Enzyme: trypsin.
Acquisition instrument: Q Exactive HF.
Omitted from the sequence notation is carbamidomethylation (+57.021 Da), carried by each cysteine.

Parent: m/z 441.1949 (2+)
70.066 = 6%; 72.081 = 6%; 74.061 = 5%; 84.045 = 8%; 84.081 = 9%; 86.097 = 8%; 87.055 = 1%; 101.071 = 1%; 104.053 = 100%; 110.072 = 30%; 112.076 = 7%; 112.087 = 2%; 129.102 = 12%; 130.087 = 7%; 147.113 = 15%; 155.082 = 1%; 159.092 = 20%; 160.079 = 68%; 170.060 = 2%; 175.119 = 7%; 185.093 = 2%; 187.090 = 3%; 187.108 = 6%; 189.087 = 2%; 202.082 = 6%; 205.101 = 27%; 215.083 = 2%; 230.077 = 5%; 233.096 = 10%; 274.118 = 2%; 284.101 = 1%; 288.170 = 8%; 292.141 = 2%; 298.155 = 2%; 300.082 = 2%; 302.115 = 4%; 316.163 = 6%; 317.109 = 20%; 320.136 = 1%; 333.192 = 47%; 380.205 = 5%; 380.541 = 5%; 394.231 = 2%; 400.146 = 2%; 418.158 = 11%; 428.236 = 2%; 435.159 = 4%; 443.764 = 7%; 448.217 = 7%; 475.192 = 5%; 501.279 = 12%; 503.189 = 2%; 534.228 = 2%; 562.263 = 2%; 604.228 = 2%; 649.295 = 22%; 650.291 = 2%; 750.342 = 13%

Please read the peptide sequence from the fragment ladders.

A precursor at m/z 441.1949 with charge 2+ means a neutral mass of 880.375 Da.

y series, C-terminal end first, starting from the mass of water plus a proton (19.018):
y1 147.113: +128.095 = K
y2 333.192: +186.079 = W
y3 448.217: +115.025 = D
y4 562.263: +114.046 = N
y5 649.295: +87.032 = S
y6 750.342: +101.047 = T
From the last y ion to the intact peptide (MH+): 131.04 = M

Result: MTSNDWK, 880.375 Da (calculated).

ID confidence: 99%
Marked peaks: 74.061 = T immonium; 84.081 = K-NH3 immonium; 87.055 = N immonium; 104.053 = M immonium; 129.102 = y1-H2O+; 130.087 = y1-NH3+; 147.113 = y1+; 159.092 = W immonium; 189.087 = internal TS; 202.082 = internal SN; 205.101 = a2+; 215.083 = b2-H2O+; 230.077 = internal ND; 233.096 = b2+; 302.115 = b3-H2O+; 316.163 = y2-NH3+; 317.109 = internal SND; 333.192 = y2+; 418.158 = internal TSND; 448.217 = y3+; 503.189 = internal SNDW; 562.263 = y4+; 649.295 = y5+; 750.342 = y6+